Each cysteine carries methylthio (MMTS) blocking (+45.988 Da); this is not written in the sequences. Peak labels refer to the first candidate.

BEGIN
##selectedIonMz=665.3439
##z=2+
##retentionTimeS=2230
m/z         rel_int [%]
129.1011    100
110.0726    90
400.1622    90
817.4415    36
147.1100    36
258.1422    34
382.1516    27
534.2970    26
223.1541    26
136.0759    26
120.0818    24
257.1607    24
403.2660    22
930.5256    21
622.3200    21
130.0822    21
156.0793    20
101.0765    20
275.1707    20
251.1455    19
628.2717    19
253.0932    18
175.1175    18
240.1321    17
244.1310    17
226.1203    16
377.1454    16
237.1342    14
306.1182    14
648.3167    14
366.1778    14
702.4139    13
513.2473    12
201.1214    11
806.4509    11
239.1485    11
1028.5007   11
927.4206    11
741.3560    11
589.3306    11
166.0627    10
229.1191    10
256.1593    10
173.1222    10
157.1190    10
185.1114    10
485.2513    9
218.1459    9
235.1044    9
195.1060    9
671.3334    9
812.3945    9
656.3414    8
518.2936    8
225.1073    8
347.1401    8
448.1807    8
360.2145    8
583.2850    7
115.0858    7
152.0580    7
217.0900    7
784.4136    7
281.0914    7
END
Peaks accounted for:
ion	m/z
y2 +QK	275.1707
y3 +K	403.2660
y4 +D	518.2936
y5 +A	589.3306
y6 +L	702.4139
y7 +D	817.4415
y8 +I	930.5256
y9²⁺ +H	534.2970
b3 +FDH	400.1622
b4 +I	513.2473
b5 +D	628.2717
b6 +L	741.3560
b7 +A	812.3945
b8 +D	927.4206
y1-H2O	129.1011
y2-H2O	257.1607
y2-NH3	258.1422
b3-H2O	382.1516
b10-H2O²⁺	583.2850
a2	235.1044
a4	485.2513
precursor-H2O²⁺	656.3414
int(ID-CO)	201.1214
int(ID)	229.1191
int(DK)	244.1310
int(DH)	253.0932
int(DHI)	366.1778
imm H	110.0726
imm F	120.0818
Candidate: FDHIDLADKQK - 0.99
Chemical formula: C59H92N16O19 | Theoretical neutral mass: 1328.6725 Da | Intensity explained: 60% | Bond coverage: 8 of 10 | Residues the ladder does not order: F1-D2, Q10-K11

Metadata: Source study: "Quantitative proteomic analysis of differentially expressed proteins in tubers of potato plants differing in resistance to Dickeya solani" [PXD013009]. The origin of the sample is Solanum tuberosum. Sample details: material: tuber tissue. Peptides were generated by digestion with trypsin. The spectra were recorded on Q Exactive.